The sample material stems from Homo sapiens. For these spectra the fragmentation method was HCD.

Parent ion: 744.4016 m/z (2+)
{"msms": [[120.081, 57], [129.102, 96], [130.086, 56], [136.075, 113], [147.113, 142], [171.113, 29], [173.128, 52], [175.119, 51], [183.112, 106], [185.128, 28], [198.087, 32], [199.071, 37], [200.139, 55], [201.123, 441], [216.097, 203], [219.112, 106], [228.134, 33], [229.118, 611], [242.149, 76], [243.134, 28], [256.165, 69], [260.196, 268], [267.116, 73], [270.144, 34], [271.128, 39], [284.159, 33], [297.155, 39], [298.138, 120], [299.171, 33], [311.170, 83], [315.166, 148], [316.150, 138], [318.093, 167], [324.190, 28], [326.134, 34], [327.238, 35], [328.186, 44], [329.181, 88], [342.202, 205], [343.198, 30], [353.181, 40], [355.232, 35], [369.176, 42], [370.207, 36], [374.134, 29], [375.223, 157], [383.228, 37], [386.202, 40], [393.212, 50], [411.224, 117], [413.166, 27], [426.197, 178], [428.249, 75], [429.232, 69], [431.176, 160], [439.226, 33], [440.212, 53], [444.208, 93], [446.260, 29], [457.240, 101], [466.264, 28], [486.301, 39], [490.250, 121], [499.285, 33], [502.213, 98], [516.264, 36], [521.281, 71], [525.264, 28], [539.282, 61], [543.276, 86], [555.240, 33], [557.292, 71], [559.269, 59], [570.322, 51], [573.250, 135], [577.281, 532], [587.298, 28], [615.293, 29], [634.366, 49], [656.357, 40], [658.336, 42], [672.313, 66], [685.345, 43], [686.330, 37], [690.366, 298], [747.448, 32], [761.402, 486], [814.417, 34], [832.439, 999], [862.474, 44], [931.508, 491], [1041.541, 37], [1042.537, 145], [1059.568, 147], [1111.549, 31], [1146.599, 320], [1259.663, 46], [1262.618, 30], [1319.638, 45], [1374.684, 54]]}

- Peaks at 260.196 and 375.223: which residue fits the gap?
  The peaks are 115.027 apart, matching aspartate (D) with residue mass 115.027.

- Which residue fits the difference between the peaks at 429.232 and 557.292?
  The peaks are 128.060 apart, matching glutamine (Q) with residue mass 128.059.

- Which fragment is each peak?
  {"147.11": "y(1)", "260.20": "y(2)", "375.22": "y(3)", "490.25": "y(4)", "577.28": "y(5)", "690.37": "y(6)", "761.40": "y(7)", "832.44": "y(8)", "931.51": "y(9)", "1059.57": "y(10)", "1146.60": "y(11)", "229.12": "b(2)", "342.20": "b(3)", "429.23": "b(4)", "557.29": "b(5)", "656.36": "b(6)", "129.10": "y(1)-H2O", "130.09": "y(1)-NH3", "559.27": "y(5)-H2O", "1042.54": "y(10)-NH3", "521.28": "y(10)-H2O^2", "324.19": "b(3)-H2O", "411.22": "b(4)-H2O", "539.28": "b(5)-H2O", "201.12": "a(2)", "171.11": "int VA", "185.13": "int AI", "198.09": "int SQ-H2O", "200.14": "int QV-CO", "216.10": "int SQ", "228.13": "int QV", "242.15": "int VAA", "256.17": "int AAI", "297.16": "int SQV-H2O", "298.14": "int DLS-H2O", "299.17": "int QVA", "311.17": "int LSQ-H2O", "315.17": "int SQV", "316.15": "int DLS", "318.09": "int SN[+0.9840]D", "329.18": "int LSQ", "343.20": "int AAIS", "355.23": "int VAAI", "370.21": "int QVAA", "386.20": "int SQVA", "428.25": "int LSQV", "431.18": "int ISN[+0.9840]D", "444.21": "int DLSQ"}

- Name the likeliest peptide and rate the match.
  LDLSQVAAISN[+0.9840]DLK
Probability: 0.99
Next best: none in contention

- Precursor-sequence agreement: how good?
  The error is +0.5 ppm relative to the theoretical m/z of 744.4012.